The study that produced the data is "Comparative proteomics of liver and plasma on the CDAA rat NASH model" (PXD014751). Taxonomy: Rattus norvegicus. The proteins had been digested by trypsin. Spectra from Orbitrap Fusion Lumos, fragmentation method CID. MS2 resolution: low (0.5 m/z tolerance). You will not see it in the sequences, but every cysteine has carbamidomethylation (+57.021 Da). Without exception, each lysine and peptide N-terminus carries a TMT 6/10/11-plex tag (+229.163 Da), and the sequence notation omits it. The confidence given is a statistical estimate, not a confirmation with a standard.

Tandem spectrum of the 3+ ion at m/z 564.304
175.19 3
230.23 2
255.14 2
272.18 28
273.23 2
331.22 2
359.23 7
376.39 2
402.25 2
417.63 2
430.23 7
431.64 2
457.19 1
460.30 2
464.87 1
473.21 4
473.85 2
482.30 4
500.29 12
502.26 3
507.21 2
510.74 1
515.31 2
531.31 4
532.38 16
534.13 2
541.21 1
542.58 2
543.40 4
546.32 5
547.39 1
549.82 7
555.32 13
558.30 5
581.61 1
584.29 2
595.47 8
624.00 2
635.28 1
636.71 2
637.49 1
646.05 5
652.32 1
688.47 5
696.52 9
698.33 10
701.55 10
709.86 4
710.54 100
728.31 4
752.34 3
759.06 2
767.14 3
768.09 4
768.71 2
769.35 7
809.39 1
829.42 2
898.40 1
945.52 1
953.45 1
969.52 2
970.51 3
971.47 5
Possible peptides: {"ERHPLTPETEPR": "99%"}
Intensity explained: 52%
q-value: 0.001
From protein: Steryl-sulfatase (Sts, P15589)
Taxon: Rattus norvegicus
Observed mass: 1689.890 Da
Order taken from the database: H3-T6, P7-E8
Peak identities:
175.19  y1
272.18  y2
331.22  a1
359.23  b1
482.30  b6²⁺
500.29  b11-H2O³⁺
502.26  y4
515.31  b2
595.47  b8²⁺
646.05  b9²⁺
701.55  b10-H2O²⁺
710.54  b10²⁺
728.31  y6